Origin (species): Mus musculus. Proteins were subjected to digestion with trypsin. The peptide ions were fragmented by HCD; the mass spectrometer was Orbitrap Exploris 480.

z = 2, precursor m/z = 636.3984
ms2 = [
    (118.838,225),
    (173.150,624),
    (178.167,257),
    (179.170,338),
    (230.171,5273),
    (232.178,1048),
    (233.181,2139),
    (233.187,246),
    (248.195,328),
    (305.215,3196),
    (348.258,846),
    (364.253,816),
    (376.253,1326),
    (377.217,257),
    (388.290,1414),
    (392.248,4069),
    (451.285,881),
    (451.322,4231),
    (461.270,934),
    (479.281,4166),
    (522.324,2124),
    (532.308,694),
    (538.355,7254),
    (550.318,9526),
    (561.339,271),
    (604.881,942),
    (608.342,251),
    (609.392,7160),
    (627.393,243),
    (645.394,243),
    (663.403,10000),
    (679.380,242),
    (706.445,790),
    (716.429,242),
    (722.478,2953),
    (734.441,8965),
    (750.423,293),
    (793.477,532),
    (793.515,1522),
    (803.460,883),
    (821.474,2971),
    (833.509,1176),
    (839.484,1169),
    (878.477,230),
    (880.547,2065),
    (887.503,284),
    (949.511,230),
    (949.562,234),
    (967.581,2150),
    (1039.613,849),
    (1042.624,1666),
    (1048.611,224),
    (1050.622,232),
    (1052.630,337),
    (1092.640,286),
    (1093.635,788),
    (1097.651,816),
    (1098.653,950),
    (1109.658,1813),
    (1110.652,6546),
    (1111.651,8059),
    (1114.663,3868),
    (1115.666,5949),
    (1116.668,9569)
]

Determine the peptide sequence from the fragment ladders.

The uncharged mass of the precursor at m/z 636.3984 (2+) is 1270.782 Da.

Starting from water plus a proton (19.018), the y series reads from the C-terminus:
y1 451.322: +432.304 = K(+304.21)
y2 538.355: +87.033 = S
y3 609.392: +71.037 = A
y4 722.478: +113.086 = L/I
y5 793.515: +71.037 = A
y6 880.547: +87.032 = S
How far from the last y ion to MH+? 391.24 = S with the terminal +304.21

b-ion ladder, read starting at the N-terminus, from a single proton (1.007):
b1 392.248: +391.241 = S with the terminal +304.21
b2 479.281: +87.033 = S
b3 550.318: +71.037 = A
b4 663.403: +113.085 = L/I
b5 734.441: +71.038 = A
b6 821.474: +87.033 = S
Delta (MH+ - H2O - last b): 432.30 = K(+304.21)

With a calculated mass of 1270.774 Da, [TMTpro]-SSALASK[TMTpro] is the matched peptide. Caveat: nothing in these steps tells L from I.

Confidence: 99%
Fragment ions:
  663.403 b4
  550.318 b3
  734.441 b5
  538.355 y2
  609.392 y3
  451.322 y1
  479.281 b2
  392.248 b1
  305.215 cleaved tag
  821.474 b6
  722.478 y4
  522.324 a3
  880.547 y6
  793.515 y5
  461.270 b2-18
  803.460 b6-18
  451.285 a2
  364.253 a1
  706.445 a5
  532.308 b3-18
  793.477 a6
  645.394 b4-18
  627.393 parent-18^2
  716.429 b5-18